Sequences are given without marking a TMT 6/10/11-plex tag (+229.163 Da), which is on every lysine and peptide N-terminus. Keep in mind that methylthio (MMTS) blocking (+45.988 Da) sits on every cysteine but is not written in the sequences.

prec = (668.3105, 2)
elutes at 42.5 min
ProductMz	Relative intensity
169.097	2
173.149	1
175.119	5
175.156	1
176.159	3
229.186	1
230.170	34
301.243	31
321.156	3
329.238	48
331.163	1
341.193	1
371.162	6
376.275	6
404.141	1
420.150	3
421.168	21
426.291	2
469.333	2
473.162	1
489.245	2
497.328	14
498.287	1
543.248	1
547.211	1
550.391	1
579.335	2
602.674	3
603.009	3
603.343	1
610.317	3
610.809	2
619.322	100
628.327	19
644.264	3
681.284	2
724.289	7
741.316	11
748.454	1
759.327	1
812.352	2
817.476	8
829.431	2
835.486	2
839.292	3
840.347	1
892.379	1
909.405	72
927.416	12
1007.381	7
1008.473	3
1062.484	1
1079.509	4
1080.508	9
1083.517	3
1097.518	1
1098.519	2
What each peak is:
  169.10 PA internal
  175.12 y1
  230.17 cleaved tag
  301.24 a1
  329.24 b1
  371.16 y7-H3PO4^2
  404.14 y3-NH3
  420.15 y7^2
  421.17 y3
  426.29 b2
  469.33 a3
  497.33 b3
  547.21 y5-H3PO4
  619.32 parent-H3PO4^2
  644.26 y6-H3PO4
  741.32 y7-H3PO4
  748.45 b6
  812.35 y8-H3PO4
  817.48 b7-H3PO4
  839.29 y7
  909.41 y9-H3PO4
  1007.38 y9
Best hit: VPAPPGS(+79.97)PCR (confidence 0.99)
Mods: phosphorylation on S7
Explained intensity: 78%
Bond coverage: 6 of 9
Protein match: Protein PML (Pml, Q60953)
Protein positions: 11-20
Taxon: Mus musculus
Order taken from the database: P4-G6, P8-C9

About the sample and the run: Derived from Mus musculus. Conditions of this sample: strain: C57BL/6J; material: quadriceps muscle; extract: TiO2 phosphopeptide enrichment (acetyl-lysine flow-through); sex: female; mixed groups: young, aged, aged + Corylin, pooled reference. Digested with trypsin. Data acquired on Orbitrap Fusion Lumos.